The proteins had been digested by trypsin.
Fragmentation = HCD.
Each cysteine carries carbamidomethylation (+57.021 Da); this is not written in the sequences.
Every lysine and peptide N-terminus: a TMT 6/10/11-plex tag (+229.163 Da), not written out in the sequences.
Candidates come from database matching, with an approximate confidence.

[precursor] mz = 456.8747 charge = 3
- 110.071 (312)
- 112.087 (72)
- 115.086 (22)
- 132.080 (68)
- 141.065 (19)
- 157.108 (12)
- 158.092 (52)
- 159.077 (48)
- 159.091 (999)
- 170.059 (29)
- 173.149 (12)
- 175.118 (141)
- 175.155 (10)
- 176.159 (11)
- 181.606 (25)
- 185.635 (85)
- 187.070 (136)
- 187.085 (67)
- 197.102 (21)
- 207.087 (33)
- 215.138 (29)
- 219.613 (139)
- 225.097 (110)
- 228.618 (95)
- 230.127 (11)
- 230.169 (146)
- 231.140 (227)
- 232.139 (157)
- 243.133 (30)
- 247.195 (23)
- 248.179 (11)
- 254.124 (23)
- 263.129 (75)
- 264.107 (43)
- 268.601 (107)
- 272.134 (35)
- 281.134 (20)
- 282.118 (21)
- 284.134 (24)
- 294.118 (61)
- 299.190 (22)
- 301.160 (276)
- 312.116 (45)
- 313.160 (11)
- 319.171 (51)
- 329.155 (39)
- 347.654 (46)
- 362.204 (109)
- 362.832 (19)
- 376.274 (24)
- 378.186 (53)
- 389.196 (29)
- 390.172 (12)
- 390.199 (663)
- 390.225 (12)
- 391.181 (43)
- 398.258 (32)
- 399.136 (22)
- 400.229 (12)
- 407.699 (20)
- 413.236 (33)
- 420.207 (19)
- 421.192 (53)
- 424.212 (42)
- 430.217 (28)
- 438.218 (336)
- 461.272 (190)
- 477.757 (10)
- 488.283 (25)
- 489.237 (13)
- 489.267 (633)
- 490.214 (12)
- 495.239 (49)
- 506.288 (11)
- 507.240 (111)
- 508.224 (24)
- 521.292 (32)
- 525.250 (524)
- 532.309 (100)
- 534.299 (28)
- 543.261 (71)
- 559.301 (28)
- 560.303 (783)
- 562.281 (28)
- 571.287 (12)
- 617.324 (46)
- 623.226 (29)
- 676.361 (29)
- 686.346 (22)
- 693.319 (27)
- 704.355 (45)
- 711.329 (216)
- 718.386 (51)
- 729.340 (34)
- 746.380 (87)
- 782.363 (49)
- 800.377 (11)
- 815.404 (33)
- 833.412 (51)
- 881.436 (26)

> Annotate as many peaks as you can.
y1: 175.118
y2: 232.139
y3: 399.136
y4^2+: 268.601
y5: 623.226
y5^2+: 312.116
y7^3+: 294.118
y8^2+: 490.214
b1: 390.199
b2: 489.267
b3: 560.303
b4: 746.380
b5: 833.412
y1-H2O: 157.108
y1-NH3: 158.092
y3-H3PO4: 301.160
y4-H3PO4: 438.218
y4-H3PO4^2+: 219.613
y5-H3PO4: 525.250
y5-H3PO4^2+: 263.129
y6-H3PO4: 711.329
y7-H3PO4: 782.363
y8-H3PO4: 881.436
b5-H2O: 815.404
a1: 362.204
a2: 461.272
a3: 532.309
a4: 718.386
parent-H3PO4^3+: 424.212
internal-SH-CO: 197.102
internal-SH-H2O: 207.087
internal-SH: 225.097
immonium H: 110.071
immonium R-NH3: 112.087
immonium W: 159.091
whole tag: 230.169

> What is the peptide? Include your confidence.
1. CVAWSHS[Phospho]GR	confident